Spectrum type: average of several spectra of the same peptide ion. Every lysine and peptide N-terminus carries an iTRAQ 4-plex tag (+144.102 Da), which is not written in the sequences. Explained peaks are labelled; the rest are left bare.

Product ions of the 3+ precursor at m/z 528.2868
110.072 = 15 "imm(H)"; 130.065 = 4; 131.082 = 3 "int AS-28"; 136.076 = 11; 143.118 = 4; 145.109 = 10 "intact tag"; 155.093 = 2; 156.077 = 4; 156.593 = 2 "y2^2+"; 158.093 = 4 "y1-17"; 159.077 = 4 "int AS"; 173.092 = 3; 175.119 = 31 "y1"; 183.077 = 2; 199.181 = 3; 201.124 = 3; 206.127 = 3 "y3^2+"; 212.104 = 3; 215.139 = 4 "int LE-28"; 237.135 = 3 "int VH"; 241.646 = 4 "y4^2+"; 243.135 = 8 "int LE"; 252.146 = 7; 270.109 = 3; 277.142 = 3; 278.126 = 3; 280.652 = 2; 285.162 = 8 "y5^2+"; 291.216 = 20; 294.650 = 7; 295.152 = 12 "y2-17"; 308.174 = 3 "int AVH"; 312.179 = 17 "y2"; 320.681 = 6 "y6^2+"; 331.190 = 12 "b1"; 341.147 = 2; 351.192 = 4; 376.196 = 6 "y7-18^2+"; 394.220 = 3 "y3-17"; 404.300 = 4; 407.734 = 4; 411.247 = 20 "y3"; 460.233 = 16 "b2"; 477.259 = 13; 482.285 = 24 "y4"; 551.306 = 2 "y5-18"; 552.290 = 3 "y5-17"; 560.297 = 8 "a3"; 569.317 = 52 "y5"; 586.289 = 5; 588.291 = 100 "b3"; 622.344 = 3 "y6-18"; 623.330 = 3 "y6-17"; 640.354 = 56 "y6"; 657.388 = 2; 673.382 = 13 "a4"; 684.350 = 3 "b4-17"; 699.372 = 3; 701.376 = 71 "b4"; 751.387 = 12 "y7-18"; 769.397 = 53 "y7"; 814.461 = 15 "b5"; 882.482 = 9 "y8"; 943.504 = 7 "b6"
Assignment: WEQLLEASAVHR
Estimated probability: 99%
PTMs: only the fixed ones | Formula: C68[13C]3H111N20[15N]O20 | Calculated mass: 1581.8385 Da | Order not shown by the fragments: none

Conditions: The origin of the sample is Plasmodium falciparum. Peptides were fragmented with HCD.